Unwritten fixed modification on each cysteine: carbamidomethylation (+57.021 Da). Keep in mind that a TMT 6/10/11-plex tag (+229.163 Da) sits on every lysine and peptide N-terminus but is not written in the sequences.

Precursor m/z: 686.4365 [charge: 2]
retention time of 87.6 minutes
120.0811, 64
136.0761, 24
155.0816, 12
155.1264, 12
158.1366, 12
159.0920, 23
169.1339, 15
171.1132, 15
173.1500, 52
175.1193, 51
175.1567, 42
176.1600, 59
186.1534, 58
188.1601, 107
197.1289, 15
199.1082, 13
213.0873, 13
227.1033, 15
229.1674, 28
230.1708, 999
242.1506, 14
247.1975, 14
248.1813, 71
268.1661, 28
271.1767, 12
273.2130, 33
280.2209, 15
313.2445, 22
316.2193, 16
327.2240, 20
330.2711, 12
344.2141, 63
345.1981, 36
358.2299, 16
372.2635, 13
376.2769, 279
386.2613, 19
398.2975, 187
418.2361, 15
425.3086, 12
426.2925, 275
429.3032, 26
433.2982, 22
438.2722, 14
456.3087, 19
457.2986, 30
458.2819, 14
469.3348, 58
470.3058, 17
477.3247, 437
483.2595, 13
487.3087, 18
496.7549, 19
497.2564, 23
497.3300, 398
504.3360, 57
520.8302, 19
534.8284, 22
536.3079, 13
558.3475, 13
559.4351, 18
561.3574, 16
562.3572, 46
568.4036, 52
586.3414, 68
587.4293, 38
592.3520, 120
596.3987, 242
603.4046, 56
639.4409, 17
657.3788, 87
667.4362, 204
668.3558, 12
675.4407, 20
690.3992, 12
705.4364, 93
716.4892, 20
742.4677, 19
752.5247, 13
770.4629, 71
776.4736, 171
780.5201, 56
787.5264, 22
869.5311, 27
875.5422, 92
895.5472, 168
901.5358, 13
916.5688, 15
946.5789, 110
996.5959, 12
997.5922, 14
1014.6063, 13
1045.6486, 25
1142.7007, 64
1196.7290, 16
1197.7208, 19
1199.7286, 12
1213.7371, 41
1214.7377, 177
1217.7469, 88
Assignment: PVAVALDTK
Match probability: 99%
PTMs: only the fixed ones | Monoisotopic mass: 1370.8539 Da | Mass error: +3.3 ppm | Matched intensity: 65% | Bond coverage: 8 of 8 | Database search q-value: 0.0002 | From protein: Pyruvate kinase PKM (Pkm, P52480) | Organism: Mus musculus
Fragment ions: 230.1708 whole tag; 477.3247 y2; 497.3300 b3; 376.2769 y1; 426.2925 b2; 596.3987 b4; 667.4362 b5; 398.2975 a2; 776.4736 y5; 895.5472 b7; 592.3520 y3; 946.5789 y7; 705.4364 y4; 875.5422 y6; 344.2141 y4-H2O 2+; 469.3348 a3; 780.5201 b6; 568.4036 a4; 1045.6486 y8; 327.2240 b1; 639.4409 a5; 171.1132 int. VA; 997.5922 b8 isotope; 242.1506 int. AVA; 438.2722 y6 2+; 752.5247 a6; 996.5959 b8

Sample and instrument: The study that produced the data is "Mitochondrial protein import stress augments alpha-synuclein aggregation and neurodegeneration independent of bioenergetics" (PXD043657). Source organism: Mus musculus. Sample conditions: material: spinal cord, Triton X-100 insoluble fraction; extract: 0.5% Triton X-100 insoluble fraction. Proteins were digested with trypsin. Acquisition was done on Orbitrap Fusion Lumos.